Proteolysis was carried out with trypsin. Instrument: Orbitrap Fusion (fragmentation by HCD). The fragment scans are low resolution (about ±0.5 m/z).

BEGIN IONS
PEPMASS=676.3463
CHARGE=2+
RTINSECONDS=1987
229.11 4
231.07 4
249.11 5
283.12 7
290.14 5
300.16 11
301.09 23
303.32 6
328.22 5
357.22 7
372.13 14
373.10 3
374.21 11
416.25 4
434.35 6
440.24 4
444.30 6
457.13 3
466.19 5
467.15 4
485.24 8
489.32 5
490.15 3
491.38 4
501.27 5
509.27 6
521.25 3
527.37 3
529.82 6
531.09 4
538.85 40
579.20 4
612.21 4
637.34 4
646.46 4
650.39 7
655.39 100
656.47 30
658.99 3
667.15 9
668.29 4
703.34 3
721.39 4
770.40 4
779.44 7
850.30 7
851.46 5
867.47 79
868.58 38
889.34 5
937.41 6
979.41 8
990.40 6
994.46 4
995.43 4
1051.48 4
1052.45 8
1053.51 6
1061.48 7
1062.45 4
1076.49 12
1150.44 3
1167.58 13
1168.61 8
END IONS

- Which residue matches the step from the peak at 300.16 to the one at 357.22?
  Between the peaks lies a gap of 57.06, matching glycine (G), for which the residue mass is 57.02.

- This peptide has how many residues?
  14 residues long.

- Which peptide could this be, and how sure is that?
  AIDGQPDPGGPTVK
Reliability: almost certain, 99%
Could also be: none in contention

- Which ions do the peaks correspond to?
  655.39 → y7
867.47 → y9
868.58 → y9 13C
656.47 → y7 13C
1167.58 → y12
300.16 → b3
667.15 → prec-H2O(2+)
485.24 → b5
1168.61 → y12 13C
1052.45 → y11
357.22 → b4
444.30 → y4
1053.51 → y11 13C
328.22 → y7(2+)
501.27 → y5
770.40 → y8
637.34 → y7-H2O
995.43 → y10
229.11 → y2-NH3

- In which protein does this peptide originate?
  UPF0603 protein At1g54780, chloroplastic (At1g54780, Q9ZVL6), residues 225 to 238.

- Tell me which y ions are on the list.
  y4, y5, y7, y8, y9, y10, y11 and y12.

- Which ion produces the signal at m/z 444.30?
  The annotation at m/z 444.30 is y4, which stands for the last 4 residues (PTVK), charge 1+.

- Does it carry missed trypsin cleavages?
  None were missed.